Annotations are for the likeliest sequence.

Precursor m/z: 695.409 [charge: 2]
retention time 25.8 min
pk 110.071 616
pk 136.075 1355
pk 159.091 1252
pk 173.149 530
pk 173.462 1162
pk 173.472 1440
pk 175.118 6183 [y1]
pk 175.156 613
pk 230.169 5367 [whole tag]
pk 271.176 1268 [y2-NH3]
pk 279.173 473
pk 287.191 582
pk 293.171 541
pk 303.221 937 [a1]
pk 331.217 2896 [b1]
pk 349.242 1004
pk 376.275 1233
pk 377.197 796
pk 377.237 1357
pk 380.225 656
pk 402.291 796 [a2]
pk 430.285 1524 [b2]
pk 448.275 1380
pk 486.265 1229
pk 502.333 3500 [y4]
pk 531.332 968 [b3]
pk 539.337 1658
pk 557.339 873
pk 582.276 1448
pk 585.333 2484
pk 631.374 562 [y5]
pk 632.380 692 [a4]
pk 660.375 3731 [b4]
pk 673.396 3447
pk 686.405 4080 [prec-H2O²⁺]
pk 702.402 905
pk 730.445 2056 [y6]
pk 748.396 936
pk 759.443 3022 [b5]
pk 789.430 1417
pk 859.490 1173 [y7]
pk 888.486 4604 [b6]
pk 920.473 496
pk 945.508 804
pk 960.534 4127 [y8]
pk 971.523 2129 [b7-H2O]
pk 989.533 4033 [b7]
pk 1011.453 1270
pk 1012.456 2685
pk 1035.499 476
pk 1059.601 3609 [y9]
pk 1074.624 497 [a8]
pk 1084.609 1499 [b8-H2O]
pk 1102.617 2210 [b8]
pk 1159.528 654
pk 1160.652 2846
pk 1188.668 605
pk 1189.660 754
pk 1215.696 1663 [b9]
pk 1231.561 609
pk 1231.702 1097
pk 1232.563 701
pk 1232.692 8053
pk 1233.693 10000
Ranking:
* (+229.16)-TVTEVETLIR [0.99]
Formula: C58[13C]4H109N14[15N]O20
Explained intensity: 51%
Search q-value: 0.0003
From protein: Uncharacterized protein (CTHT_0039860, G0S8P4)
Measured neutral mass: 1388.803 Da
Order not fixed by the main ion series: none

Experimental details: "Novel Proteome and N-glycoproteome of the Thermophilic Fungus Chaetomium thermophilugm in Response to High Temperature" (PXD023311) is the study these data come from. Sample source (organism): Thermochaetoides thermophila. Conditions of this sample: strain: CGMCC 3.17990; material: mycelium; medium: CCM medium; time: 3 days growth; temperature: 30, 50 and 55 °C mixed in one TMT set; fraction: 17. Proteolytic enzyme: trypsin. The mass spectrometer used was Q Exactive Plus, with HCD as the fragmentation method.